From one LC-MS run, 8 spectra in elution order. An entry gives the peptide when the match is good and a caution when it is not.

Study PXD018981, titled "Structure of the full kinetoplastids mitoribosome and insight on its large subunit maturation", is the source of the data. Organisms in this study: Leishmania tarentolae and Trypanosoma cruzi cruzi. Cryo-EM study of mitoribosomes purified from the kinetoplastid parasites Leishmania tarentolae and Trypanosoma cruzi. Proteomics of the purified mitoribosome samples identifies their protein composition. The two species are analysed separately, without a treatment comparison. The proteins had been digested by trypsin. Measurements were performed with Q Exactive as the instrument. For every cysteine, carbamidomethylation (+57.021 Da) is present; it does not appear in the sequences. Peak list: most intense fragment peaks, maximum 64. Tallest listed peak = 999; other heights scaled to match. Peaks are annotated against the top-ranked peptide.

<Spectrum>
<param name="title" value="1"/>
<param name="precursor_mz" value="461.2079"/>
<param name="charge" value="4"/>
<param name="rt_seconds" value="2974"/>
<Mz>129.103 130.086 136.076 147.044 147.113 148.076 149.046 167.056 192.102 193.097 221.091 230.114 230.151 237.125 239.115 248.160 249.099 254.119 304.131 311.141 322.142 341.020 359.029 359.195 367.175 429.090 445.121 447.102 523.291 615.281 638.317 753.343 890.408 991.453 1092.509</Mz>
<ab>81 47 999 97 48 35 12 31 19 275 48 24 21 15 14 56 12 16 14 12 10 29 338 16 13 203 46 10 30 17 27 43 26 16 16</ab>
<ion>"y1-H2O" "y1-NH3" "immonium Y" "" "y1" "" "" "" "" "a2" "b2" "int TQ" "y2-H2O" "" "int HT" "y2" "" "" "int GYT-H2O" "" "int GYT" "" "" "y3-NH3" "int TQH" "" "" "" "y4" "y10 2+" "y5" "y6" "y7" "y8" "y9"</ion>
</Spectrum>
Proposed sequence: YGYTQHTTHDDFQTK
Confidence: secure
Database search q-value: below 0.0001 | Neutral mass: 1840.802 Da | Order not fixed by the main ion series: Y1-G2, Y3-Q5, F12-Q13

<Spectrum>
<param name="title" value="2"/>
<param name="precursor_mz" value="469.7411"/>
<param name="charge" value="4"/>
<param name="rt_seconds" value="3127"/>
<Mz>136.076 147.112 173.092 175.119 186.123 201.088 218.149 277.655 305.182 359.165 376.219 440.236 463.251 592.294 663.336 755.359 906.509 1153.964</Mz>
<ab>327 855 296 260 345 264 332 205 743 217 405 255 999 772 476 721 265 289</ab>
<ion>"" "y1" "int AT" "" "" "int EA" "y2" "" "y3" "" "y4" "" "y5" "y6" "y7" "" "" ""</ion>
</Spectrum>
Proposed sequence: LDEKRGEATAAAAESASAK
Confidence: probable
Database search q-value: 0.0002 | Neutral mass: 1874.935 Da | Order not fixed by the main ion series: L1-A12

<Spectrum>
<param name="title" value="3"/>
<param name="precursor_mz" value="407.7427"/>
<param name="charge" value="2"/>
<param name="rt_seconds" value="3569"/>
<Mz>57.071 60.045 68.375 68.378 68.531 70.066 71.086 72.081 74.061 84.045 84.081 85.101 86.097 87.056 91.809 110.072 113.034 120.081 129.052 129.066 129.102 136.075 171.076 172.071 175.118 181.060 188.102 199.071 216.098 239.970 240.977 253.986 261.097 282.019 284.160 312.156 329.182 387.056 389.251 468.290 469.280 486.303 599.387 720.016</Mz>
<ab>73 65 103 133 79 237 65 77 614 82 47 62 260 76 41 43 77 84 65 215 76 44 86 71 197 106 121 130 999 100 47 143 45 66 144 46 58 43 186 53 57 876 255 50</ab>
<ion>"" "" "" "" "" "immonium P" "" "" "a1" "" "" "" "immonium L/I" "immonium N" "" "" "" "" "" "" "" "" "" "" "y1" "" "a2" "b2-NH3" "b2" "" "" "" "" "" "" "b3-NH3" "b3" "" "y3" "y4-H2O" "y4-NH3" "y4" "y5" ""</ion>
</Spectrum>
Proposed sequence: TNLPTIR
Confidence: secure
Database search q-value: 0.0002 | Neutral mass: 813.471 Da | Order not fixed by the main ion series: T1-N2, T5-I6

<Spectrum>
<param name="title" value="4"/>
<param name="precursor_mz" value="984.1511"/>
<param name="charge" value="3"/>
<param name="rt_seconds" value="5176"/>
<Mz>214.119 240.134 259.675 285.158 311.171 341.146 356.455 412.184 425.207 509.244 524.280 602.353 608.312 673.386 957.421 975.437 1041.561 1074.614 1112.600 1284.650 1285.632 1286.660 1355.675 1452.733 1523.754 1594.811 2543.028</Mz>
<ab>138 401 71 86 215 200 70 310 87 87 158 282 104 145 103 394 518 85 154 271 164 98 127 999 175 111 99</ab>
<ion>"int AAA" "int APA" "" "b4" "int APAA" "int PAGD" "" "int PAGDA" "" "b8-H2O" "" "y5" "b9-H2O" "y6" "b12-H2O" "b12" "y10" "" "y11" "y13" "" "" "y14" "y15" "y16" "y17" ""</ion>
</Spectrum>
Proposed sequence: GLGGGGGAVMM[+15.9949]APAAAAAAPAGDAPAAEAPKTEK
Confidence: uncertain
Runners-up: GLGGGGGAVM[+15.9949]MAPAAAAAAPAGDAPAAEAPKTEK [uncertain]
Neutral mass: 2949.431 Da

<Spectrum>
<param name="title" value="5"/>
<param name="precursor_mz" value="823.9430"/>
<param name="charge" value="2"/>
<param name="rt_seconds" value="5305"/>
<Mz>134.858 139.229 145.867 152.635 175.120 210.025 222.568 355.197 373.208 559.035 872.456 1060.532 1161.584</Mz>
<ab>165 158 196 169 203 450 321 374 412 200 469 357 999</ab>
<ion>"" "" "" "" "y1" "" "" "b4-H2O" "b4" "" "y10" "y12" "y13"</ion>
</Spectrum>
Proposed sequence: LTSAITSTGGIAAAEAGR
Confidence: probable
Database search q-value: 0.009 | Neutral mass: 1645.871 Da | Order not fixed by the main ion series: L1-A4, S7-T8, G9-G17

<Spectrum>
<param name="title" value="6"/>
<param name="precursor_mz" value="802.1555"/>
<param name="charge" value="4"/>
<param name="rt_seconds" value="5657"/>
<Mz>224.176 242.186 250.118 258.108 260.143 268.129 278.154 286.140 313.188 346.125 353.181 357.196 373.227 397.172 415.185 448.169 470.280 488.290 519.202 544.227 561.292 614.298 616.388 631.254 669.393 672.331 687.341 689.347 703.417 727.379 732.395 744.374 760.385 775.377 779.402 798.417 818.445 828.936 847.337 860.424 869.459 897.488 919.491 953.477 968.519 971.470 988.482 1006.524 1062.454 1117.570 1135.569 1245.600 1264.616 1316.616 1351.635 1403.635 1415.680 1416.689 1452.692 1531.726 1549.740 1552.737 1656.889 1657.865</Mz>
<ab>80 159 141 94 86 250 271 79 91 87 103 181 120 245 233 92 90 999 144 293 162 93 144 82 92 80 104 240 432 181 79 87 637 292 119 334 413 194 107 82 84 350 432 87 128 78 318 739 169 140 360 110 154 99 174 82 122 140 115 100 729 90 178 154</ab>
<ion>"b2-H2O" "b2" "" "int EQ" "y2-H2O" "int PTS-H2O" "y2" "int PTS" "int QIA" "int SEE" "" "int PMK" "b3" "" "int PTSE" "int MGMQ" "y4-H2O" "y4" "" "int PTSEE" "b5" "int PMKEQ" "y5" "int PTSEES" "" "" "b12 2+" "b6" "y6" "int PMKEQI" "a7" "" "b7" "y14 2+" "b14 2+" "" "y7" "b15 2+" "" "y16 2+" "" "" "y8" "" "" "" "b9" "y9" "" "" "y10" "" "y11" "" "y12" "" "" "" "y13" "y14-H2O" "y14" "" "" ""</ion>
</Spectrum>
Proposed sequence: KIMGMQAPMKEQIAVPTSEESTDSKPLMK
Confidence: secure
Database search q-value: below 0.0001 | Neutral mass: 3204.593 Da | Order not fixed by the main ion series: K1-I2, G4-M5, P8-M9, K10-Q12, P26-L27, M28-K29

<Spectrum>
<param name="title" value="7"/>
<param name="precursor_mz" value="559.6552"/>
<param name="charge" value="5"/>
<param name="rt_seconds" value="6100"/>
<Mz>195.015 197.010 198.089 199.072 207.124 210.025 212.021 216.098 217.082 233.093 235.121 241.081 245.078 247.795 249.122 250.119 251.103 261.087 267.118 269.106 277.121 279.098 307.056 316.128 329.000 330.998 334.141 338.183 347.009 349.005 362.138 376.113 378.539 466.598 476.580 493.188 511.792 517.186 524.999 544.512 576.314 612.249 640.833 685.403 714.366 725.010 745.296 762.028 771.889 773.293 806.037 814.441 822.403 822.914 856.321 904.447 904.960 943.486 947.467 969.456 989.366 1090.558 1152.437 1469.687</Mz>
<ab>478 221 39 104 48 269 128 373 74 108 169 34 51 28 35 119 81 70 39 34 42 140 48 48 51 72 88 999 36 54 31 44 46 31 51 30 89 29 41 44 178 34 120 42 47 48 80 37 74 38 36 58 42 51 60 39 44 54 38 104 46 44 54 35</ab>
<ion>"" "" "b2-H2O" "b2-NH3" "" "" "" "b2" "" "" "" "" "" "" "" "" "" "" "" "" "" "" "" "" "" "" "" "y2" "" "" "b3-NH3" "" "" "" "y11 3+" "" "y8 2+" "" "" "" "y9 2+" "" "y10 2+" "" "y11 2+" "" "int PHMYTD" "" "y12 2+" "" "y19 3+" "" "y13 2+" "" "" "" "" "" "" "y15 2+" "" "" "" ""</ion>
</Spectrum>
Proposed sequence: TNYDEPHMYTDFEETKAIRDYR
Confidence: probable
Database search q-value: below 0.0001 | Neutral mass: 2793.240 Da | Order not fixed by the main ion series: T1-N2, D4-H7, M8-Y9, T15-D20, Y21-R22

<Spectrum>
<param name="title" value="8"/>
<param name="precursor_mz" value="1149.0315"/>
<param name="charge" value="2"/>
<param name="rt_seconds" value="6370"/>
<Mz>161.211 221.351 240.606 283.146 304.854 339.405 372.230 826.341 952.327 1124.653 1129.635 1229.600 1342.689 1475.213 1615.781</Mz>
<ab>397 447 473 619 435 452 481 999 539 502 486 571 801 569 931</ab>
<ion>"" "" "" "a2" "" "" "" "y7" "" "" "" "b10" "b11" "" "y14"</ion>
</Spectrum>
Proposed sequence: YFQNEPTLHVIEPCSYDGK
Confidence: uncertain
Neutral mass: 2296.048 Da